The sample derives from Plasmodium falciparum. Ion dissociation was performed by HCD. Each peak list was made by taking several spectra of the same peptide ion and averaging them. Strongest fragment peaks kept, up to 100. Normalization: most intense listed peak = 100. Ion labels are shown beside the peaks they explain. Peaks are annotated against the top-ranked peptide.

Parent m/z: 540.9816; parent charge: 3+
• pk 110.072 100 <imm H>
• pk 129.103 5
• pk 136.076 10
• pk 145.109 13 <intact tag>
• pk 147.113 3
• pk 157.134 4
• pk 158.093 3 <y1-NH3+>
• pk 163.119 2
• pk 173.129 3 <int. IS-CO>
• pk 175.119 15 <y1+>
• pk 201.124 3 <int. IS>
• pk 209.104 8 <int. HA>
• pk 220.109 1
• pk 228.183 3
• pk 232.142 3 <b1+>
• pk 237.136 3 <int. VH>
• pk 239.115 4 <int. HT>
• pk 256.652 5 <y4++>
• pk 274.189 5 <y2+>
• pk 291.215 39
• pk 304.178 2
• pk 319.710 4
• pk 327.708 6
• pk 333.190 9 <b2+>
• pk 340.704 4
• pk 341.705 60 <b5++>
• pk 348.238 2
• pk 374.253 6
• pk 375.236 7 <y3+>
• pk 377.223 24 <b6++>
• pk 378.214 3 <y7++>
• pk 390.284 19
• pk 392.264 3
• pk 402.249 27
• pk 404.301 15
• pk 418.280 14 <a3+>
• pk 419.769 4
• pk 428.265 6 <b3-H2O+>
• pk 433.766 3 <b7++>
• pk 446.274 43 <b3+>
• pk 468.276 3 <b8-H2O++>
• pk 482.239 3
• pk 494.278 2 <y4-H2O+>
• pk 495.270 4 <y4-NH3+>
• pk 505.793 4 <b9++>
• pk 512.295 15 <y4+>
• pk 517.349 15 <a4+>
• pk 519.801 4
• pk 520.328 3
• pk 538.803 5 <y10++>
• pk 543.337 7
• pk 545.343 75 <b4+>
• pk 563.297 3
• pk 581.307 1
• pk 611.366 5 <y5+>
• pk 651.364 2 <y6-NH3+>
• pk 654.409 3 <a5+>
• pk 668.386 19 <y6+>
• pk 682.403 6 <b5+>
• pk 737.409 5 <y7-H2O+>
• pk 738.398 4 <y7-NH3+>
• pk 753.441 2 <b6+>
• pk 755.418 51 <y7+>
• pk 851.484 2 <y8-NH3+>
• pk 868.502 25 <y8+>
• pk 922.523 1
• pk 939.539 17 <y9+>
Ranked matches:
1) [+144.1021]-STLVHAISGVHTVR [high]
Calculated mass: 1619.9229 Da; Explained intensity: 77%